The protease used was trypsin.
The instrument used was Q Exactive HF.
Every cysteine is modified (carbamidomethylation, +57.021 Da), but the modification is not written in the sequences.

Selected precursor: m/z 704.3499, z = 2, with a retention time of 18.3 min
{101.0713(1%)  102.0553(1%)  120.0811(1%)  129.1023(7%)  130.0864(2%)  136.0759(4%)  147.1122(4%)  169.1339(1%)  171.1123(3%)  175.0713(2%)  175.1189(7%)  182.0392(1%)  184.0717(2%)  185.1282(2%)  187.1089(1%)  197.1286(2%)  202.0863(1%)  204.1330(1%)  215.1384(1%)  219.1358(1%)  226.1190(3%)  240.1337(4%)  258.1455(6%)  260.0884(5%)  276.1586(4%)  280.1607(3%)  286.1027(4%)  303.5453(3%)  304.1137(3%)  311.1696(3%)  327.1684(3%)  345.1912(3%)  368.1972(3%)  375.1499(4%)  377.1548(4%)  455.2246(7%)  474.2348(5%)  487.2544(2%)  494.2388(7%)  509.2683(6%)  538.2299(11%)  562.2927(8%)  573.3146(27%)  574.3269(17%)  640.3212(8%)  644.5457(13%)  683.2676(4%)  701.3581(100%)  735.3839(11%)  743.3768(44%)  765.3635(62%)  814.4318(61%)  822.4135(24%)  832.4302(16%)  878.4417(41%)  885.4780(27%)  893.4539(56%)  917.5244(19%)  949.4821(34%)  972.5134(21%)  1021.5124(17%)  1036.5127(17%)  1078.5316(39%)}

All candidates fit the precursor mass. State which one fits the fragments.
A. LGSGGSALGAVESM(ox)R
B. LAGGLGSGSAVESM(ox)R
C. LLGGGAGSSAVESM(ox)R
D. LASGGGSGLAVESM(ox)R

LGSGGSALGAVESM(ox)R, candidate A. The matched b and y ions number 8 for A, 3 for B, 2 for C and 4 for D.

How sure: 99%
Assigned peaks: 102.06 is immonium E | 171.11 is b2 | 175.12 is y1 | 240.13 is b3-H2O | 258.15 is b3 | 345.19 is y3-CH4SO | 474.23 is y4-CH4SO | 538.23 is y4 | 701.36 is y7-CH4SO | 765.36 is y7 | 878.44 is y8 | 885.48 is y9-CH4SO | 949.48 is y9 | 972.51 is y10-CH4SO | 1036.51 is y10